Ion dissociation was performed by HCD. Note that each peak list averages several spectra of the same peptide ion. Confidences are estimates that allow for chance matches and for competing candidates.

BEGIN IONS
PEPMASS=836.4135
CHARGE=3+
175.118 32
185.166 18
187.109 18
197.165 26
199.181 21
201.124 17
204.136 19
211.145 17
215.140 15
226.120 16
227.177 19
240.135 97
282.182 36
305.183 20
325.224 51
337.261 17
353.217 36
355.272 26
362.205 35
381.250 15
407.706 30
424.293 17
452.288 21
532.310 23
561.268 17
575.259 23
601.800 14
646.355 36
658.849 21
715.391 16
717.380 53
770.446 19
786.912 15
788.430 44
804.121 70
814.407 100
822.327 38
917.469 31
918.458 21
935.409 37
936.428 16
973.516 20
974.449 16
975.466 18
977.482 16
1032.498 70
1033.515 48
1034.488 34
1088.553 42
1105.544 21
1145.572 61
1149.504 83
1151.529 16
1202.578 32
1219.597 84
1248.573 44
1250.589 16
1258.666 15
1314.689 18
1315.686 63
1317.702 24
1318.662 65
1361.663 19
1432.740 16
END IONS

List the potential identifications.
KDEDGNYLVDVILDEAANK(carb)GTGK
Match confidence: almost certain

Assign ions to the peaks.
y2 204.136, y3 305.183, y4 362.205, y9 918.458, y10 1033.515, y15++ 786.912, b7 822.327, b8 935.409, b9 1034.488, b10 1149.504, b10++ 575.259, b11 1248.573, b12 1361.663, y2-NH3 187.109, y18-NH3++ 973.516, b2-H2O 226.120, b8 13C 936.428

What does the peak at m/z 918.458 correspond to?
The annotation at m/z 918.458 is y9, which stands for the last 9 residues (EAANKGTGK), charge 1+.

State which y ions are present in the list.
y2, y3, y4, y9, y10 and y15.

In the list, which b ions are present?
b7, b8, b9, b10, b11 and b12.

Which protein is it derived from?
6-phosphogluconate dehydrogenase, decarboxylating (gnd, P00350), residues 242 to 264.